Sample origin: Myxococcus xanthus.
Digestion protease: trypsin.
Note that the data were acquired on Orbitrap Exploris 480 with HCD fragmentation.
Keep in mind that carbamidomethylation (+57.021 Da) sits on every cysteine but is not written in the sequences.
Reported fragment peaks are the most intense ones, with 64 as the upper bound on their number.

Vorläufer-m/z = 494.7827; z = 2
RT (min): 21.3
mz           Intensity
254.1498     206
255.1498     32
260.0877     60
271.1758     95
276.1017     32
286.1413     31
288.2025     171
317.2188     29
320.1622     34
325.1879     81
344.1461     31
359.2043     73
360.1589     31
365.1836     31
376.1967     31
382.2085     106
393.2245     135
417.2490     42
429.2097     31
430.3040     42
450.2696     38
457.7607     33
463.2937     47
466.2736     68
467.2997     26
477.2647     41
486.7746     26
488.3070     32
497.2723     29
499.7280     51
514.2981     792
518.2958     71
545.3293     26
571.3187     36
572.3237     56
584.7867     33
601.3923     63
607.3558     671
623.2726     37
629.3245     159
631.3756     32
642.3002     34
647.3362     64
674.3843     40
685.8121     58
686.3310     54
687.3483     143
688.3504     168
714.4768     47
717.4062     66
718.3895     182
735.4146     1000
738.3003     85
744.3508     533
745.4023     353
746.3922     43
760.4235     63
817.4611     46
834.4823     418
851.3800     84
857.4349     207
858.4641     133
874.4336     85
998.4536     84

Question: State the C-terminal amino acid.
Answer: Arginine (R).

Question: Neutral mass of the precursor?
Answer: Taking the proton mass 1.00728 off the m/z and then multiplying by 2 gives 987.551 Da.

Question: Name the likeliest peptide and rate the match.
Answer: GPVQLTFAR, 99%

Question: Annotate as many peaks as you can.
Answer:
b(3)	254.1498
internal TFA	320.1622
internal PVQ	325.1879
y(6)-18^2+	359.2043
b(4)-17	365.1836
y(3)-17	376.1967
b(4)	382.2085
y(3)	393.2245
y(8)-17^2+	457.7607
y(8)^2+	466.2736
y(5)	607.3558
y(6)-18	717.4062
y(6)-17	718.3895
y(6)	735.4146
y(7)-17	817.4611
y(7)	834.4823
Further peaks fit a co-eluting peptide: LSDGLFLDCCRK (3+, m/z 495.24): y(4) 623.2726, y(5) 738.3003, y(6) 851.3800, y(7) 998.4536